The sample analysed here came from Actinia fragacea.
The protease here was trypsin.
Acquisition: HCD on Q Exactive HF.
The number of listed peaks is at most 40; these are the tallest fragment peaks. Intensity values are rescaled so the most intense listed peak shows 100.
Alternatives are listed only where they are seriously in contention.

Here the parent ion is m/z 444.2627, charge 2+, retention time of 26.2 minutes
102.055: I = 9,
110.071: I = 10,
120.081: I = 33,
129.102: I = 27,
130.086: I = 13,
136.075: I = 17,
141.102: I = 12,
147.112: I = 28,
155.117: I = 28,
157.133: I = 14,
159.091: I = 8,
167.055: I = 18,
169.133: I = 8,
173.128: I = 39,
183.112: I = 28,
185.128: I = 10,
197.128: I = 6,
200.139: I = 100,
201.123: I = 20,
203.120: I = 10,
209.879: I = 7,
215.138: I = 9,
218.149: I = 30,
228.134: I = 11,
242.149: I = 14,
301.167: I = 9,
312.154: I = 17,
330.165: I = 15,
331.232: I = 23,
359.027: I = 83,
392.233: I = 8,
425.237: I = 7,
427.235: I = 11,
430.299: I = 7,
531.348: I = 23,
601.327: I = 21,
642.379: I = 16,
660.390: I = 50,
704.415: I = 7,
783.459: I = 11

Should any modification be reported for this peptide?
None.

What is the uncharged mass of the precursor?
Evaluating 2 × (m/z − 1.00728) gives 886.511 Da.

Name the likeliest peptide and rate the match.
NIETVIAK
Probability correct: 0.99

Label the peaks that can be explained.
y1 (147.112), y2 (218.149), y3 (331.232), y4 (430.299), y5 (531.348), y6 (660.390), b2 (228.134), y1-H2O (129.102), y1-NH3 (130.086), y2-NH3 (201.123), y6-H2O (642.379), a2 (200.139), int(ETV-H2O) (312.154), int(ETV) (330.165), E immonium (102.055)

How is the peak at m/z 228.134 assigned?
The peak at m/z 228.134 is assigned to b2, which represents the first 2 residues (NI), charge 1+.

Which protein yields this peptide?
Alpha-adducin-like (LOC116291292, A0A6P8HNR1, Actinia tenebrosa), residues 452 to 459.

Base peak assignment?
At m/z 200.139 the ion is a2, which denotes the first 2 residues (NI), charge 1+, minus CO.